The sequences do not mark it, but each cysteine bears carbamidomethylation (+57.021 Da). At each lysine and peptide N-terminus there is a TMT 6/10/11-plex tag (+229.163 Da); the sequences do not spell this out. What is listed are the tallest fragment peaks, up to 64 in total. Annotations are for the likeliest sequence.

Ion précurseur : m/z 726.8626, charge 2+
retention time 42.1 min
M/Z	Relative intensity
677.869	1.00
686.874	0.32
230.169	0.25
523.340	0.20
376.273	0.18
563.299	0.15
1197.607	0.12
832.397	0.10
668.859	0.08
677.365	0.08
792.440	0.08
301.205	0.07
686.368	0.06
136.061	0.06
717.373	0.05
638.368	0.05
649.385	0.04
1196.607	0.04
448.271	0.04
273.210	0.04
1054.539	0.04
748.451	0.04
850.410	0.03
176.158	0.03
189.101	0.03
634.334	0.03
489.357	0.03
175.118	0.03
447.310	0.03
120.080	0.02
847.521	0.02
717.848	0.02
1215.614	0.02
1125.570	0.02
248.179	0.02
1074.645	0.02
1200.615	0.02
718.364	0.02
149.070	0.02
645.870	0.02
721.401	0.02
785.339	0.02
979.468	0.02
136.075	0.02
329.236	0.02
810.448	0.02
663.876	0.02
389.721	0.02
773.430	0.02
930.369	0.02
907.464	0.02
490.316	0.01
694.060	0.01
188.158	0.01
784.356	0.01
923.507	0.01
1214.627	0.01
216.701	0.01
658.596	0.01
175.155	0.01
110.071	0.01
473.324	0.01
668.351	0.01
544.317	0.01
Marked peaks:
120.080: imm(F)
230.169: whole tag
273.210: a1
301.205: b1
376.273: y1
448.271: b2
523.340: y2
563.299: b3
634.334: b4
638.368: y3
677.869: precursor-H3PO4^2
717.373: b5-H3PO4
717.848: precursor-H2O^2
721.401: y4-H3PO4
792.440: y5-H3PO4
832.397: b6-H3PO4
907.464: y6-H3PO4
930.369: b6
979.468: b7-H3PO4
1054.539: y7-H3PO4
Top candidate: AFDAT(ph)DFK [almost certain]
Modified residues: phosphorylation on T5; Chemical formula: C58[13C]8H100N11[15N]2O21P; Explained intensity: 61%; Bonds covered: 7 of 7; Source protein: 3-oxoacyl-[acyl-carrier-protein] synthase 2 (fabF, Q97DA7); Protein's organism: Clostridium acetobutylicum

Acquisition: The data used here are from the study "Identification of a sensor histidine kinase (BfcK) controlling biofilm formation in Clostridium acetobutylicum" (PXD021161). Sampled organism(s): Clostridium acetobutylicum. Phosphoproteomic comparison of Clostridium acetobutylicum strains, including a histidine kinase (bfcK) disruptant that loses biofilm formation, grown in P2 medium. Cells were sampled at 12 h (exponential) and 36 h (solventogenesis) and analysed by TMT-labelled proteomics and phosphoproteomics. Sample details: medium: P2 fermentation medium. Cleaved with trypsin. The measurements used Q Exactive as the mass spectrometer and HCD for fragmentation.